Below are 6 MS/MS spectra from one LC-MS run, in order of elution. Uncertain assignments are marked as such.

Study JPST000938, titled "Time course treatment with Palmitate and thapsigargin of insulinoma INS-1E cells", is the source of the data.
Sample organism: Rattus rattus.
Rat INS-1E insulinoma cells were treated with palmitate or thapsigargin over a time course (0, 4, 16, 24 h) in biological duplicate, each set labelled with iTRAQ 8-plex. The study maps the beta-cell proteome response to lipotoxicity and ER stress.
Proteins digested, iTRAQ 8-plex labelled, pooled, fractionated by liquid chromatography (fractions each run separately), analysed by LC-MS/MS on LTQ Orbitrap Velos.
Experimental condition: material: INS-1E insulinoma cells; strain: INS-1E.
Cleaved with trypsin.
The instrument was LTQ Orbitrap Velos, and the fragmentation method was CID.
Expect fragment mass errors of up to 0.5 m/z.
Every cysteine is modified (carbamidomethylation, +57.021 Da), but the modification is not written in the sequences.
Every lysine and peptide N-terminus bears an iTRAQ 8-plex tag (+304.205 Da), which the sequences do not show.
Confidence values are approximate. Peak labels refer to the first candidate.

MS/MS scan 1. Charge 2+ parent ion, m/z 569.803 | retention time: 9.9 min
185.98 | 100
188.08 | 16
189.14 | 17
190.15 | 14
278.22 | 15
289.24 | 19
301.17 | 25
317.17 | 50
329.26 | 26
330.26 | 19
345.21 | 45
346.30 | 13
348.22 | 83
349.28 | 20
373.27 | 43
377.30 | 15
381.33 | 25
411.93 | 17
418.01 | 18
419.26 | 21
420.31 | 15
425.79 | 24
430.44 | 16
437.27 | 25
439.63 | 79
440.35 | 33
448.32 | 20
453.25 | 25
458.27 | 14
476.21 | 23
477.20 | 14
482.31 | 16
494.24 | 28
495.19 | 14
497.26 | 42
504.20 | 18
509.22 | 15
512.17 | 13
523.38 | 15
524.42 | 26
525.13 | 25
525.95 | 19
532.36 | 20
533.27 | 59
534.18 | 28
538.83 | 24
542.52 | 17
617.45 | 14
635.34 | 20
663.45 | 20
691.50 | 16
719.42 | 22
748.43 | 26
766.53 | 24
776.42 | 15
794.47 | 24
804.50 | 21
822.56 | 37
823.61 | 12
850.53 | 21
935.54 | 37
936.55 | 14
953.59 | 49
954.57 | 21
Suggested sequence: not identified

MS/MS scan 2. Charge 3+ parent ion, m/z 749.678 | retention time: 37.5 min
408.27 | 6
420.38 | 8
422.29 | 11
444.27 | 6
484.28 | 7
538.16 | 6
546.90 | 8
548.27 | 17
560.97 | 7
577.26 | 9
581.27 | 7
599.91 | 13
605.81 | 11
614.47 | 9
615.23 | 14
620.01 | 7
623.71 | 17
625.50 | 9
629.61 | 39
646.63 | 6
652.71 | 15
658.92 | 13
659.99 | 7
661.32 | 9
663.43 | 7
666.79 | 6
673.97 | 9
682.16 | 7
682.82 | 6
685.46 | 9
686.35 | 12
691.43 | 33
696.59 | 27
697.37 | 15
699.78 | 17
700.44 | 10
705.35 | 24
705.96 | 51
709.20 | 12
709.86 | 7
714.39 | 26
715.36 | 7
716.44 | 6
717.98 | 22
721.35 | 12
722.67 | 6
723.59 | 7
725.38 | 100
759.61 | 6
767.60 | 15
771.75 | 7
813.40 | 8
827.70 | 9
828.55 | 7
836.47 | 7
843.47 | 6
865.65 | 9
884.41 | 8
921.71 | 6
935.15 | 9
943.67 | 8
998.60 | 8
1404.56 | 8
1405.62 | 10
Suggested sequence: unidentified

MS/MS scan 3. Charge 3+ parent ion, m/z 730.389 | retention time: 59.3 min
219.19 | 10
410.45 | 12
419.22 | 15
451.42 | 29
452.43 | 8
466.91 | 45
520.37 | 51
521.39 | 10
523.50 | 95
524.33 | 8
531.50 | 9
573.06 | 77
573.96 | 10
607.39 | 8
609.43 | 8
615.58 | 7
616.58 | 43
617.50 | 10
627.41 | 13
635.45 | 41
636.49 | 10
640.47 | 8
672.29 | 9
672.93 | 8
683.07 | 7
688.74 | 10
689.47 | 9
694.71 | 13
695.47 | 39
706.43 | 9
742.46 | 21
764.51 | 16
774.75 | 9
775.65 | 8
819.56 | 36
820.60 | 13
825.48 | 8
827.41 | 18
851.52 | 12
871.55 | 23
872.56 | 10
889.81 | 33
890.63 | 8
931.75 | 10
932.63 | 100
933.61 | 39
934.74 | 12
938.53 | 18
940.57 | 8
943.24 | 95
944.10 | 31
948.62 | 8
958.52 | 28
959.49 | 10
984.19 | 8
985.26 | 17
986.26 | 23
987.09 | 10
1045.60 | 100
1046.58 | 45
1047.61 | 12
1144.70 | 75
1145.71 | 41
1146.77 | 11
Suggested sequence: no reliable match

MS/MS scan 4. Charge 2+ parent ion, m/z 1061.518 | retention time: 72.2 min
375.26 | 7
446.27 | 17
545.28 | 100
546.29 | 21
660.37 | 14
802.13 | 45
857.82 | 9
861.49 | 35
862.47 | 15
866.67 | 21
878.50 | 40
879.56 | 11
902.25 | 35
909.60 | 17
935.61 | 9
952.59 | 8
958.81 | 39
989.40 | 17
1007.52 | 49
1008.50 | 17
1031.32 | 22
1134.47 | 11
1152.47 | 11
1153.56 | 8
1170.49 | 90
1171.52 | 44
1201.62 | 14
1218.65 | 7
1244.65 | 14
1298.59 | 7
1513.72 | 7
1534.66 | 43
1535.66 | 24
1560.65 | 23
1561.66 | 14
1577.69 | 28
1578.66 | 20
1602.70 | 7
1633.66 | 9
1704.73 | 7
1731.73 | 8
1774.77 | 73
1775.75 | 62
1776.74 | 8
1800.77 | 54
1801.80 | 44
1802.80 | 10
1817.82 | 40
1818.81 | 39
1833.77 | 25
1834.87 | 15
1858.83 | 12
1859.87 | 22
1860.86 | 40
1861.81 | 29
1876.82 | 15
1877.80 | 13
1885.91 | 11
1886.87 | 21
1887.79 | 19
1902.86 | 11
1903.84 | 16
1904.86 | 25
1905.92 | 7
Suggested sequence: unidentified

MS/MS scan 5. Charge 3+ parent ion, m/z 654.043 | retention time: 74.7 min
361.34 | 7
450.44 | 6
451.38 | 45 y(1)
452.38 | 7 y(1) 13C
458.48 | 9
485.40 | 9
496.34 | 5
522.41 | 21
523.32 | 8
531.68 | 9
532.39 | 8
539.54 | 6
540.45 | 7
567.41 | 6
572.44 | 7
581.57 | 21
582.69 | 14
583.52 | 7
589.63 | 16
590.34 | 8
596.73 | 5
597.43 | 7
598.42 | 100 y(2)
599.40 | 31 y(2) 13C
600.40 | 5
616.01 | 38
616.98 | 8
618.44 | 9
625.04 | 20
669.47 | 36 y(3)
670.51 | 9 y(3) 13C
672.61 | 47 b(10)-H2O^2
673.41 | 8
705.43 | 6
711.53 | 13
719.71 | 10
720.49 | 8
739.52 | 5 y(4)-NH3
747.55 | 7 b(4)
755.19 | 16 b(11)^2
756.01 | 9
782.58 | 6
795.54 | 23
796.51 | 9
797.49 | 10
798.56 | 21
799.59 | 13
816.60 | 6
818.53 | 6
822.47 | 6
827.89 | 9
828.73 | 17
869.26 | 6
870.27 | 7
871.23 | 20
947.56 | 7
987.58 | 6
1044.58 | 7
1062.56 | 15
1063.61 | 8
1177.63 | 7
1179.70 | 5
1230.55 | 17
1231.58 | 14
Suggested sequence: VTELERGNSAFK with an M+1 precursor
Confidence: speculative, 30%

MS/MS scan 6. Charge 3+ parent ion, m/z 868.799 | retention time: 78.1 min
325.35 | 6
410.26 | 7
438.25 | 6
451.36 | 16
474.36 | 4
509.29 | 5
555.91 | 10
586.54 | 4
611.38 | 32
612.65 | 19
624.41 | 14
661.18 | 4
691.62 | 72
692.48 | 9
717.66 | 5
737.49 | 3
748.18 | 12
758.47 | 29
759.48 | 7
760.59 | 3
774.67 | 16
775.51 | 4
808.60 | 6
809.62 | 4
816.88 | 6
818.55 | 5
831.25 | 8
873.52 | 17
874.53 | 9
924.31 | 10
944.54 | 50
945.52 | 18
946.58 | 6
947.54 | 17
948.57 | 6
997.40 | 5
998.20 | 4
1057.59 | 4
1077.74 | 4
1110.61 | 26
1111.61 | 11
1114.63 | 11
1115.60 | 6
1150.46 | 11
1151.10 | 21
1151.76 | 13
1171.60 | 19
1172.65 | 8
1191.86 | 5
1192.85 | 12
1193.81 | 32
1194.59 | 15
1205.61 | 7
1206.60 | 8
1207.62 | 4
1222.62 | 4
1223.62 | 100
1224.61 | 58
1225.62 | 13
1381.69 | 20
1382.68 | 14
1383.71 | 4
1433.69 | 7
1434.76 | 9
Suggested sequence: unidentified